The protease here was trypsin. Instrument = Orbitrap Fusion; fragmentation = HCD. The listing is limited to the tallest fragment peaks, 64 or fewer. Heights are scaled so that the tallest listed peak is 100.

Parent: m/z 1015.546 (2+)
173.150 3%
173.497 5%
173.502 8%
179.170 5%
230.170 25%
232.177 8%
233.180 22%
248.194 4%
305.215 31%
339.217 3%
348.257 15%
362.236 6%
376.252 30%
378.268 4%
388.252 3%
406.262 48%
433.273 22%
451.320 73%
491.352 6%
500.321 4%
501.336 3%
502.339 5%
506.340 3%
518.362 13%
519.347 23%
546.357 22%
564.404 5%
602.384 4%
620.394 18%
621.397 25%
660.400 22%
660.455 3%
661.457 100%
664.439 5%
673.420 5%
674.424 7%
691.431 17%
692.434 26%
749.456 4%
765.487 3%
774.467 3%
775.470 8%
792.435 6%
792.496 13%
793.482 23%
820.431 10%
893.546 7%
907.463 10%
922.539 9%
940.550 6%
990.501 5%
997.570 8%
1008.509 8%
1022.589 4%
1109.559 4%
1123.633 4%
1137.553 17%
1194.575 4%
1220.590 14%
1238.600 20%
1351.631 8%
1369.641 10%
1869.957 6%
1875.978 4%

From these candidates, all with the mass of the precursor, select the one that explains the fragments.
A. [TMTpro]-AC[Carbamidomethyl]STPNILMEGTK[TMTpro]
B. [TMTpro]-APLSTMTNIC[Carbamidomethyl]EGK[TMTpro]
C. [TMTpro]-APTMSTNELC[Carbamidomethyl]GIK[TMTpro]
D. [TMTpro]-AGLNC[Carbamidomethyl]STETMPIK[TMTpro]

[TMTpro]-AGLNC[Carbamidomethyl]STETMPIK[TMTpro], labeled D.

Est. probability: 0.99
Ions assigned: 451.320 (y1), 564.404 (y2), 661.457 (y3), 792.496 (y4), 893.546 (y5), 1022.589 (y6), 1123.633 (y7), 376.252 (b1), 433.273 (b2), 546.357 (b3), 660.400 (b4), 820.431 (b5), 907.463 (b6), 1008.509 (b7), 1137.553 (b8), 1238.600 (b9), 1369.641 (b10), 775.470 (y4-NH3), 990.501 (b7-H2O), 1220.590 (b9-H2O), 1351.631 (b10-H2O), 348.257 (a1), 518.362 (a3), 792.435 (a5), 1109.559 (a8), 305.215 (tag ion)